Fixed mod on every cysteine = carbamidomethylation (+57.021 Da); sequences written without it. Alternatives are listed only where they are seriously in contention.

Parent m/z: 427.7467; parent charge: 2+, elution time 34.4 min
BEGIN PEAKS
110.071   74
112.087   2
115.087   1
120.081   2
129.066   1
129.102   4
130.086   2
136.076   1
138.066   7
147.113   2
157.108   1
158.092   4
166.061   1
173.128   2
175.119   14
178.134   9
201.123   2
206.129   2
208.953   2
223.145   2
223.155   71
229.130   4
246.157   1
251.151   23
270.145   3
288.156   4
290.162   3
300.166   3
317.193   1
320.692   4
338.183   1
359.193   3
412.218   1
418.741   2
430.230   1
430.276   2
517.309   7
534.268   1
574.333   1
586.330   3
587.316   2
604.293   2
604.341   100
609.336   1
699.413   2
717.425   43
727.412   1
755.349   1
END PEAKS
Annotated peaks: 175.119 -> y1, 246.157 -> y2, 317.193 -> y3, 430.276 -> y4, 517.309 -> y5, 604.341 -> y6, 717.425 -> y7, 251.151 -> b2, 338.183 -> b3, 609.336 -> b6, 157.108 -> y1-H2O, 158.092 -> y1-NH3, 229.130 -> y2-NH3, 300.166 -> y3-NH3, 586.330 -> y6-H2O, 587.316 -> y6-NH3, 699.413 -> y7-H2O, 223.155 -> a2, 418.741 -> prec-H2O++, 173.128 -> int. IS-CO, 201.123 -> int. IS, 270.145 -> int. ISS-H2O, 288.156 -> int. ISS, 359.193 -> int. SSLA, 110.071 -> imm H, 112.087 -> imm R-NH3
Best candidate: HISSLAAR (confidence 0.99)
Modified residues: none
Formula: C36H63N13O11
Precursor error: +2.2 ppm
Share of listed intensity explained: 88%
Bonds covered: 7 of 7
Protein match: Holo-[acyl-carrier-protein] synthase (acpS, A0A857DKU4)
Protein positions: 40-47
Organism: Dehalobacter restrictus

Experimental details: Derived from Dehalobacter restrictus. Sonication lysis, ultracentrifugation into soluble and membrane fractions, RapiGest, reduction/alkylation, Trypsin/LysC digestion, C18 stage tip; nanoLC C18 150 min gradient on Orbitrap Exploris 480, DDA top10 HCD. The digest was prepared with trypsin. Mass spectrometer: Orbitrap Exploris 480. Fragmentation method: HCD.